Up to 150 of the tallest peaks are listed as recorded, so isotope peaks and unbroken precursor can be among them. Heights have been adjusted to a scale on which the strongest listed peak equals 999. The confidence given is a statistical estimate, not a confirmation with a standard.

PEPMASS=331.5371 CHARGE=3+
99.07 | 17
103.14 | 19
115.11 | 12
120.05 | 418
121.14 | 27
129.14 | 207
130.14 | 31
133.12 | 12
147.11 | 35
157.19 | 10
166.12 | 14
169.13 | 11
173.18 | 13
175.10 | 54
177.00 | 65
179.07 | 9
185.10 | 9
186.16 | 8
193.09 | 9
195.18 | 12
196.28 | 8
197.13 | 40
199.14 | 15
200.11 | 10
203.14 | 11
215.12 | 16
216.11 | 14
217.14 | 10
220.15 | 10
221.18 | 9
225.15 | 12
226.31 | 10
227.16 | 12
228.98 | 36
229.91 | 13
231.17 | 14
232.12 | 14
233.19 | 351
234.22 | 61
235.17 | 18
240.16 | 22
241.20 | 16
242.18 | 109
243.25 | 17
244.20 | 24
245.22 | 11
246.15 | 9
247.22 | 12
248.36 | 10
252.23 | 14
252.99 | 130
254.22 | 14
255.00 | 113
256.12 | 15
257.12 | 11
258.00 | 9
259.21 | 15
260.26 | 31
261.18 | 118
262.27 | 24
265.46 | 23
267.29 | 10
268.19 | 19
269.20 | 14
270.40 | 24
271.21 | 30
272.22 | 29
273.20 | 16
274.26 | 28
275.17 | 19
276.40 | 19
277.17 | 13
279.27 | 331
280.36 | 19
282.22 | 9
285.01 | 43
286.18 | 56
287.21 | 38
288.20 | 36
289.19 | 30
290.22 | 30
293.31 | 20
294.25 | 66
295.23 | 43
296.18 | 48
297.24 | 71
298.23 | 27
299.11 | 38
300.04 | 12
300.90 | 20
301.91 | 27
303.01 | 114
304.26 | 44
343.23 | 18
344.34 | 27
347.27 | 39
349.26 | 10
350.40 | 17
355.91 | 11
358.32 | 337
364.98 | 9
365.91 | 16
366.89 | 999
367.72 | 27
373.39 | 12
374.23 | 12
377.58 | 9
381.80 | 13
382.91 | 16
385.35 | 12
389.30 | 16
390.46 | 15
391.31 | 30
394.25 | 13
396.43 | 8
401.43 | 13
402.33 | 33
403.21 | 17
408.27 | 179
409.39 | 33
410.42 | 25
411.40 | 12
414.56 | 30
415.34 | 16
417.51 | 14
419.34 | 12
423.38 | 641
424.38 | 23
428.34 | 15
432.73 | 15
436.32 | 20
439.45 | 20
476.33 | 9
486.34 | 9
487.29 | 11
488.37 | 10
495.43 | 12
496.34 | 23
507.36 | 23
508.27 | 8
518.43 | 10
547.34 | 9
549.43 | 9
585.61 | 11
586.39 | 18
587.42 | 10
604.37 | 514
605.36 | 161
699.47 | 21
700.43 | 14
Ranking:
- FLKPVNFK, probability 0.99
Modified residues: none; Elemental formula: C50H77N11O10; Mass error: +4.0 ppm; Share of listed intensity explained: 52%; Backbone bonds with an ion: 7 of 7
Fragment ions: y6 2+ 366.89 | y7 2+ 423.38 | y5 604.37 | F immonium 120.05 | a2 233.19 | y1-H2O 129.14 | y3 408.27 | y5 isotope 605.36 | b2 261.18 | y5 2+ 303.01 | y2 294.25 | y1 147.11 | y3 isotope 409.39 | y4 507.36 | b6 699.47 | y4 isotope 508.27

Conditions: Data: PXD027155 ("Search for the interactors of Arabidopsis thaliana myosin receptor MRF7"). The sample was prepared from Arabidopsis thaliana. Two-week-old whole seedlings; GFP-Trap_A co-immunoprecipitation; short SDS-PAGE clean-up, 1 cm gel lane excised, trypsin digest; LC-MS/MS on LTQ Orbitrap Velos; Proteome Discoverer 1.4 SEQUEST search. The proteins had been digested by trypsin. The measurements used LTQ Orbitrap Velos as the mass spectrometer and CID for fragmentation. Low-resolution MS/MS; allow 0.5 m/z on fragment masses.